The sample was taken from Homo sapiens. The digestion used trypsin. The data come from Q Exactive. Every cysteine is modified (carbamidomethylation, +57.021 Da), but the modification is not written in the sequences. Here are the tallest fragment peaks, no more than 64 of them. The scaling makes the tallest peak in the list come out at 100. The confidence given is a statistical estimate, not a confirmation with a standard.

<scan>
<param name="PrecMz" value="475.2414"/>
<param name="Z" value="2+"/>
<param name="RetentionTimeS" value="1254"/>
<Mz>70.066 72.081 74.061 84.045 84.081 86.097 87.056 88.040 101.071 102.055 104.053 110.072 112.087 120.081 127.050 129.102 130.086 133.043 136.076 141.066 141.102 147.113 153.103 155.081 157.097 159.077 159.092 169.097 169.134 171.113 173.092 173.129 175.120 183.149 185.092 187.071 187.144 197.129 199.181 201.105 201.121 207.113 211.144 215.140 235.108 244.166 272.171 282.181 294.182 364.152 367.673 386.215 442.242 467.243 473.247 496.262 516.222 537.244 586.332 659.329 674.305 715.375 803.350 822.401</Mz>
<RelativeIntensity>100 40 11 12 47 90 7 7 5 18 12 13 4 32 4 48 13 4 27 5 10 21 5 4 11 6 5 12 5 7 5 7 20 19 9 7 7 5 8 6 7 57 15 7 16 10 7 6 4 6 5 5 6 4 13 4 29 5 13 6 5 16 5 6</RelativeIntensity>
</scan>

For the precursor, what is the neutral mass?
948.468 Da, from (m/z − 1.00728) × 2.

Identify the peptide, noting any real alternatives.
SFEISPNR
Probability correct: 0.99

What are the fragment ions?
| m/z | ion |
|---|---|
| 70.066 | imm. P |
| 86.097 | imm. L/I |
| 207.113 | a2 |
| 120.081 | imm. F |
| 175.120 | y1 |
| 102.055 | imm. E |
| 715.375 | y6 |
| 235.108 | b2 |
| 586.332 | y5 |
| 473.247 | y4 |
| 84.045 | imm. E-H2O |
| 87.056 | imm. N |
| 364.152 | b3 |
| 386.215 | y3 |
| 112.087 | imm. R-NH3 |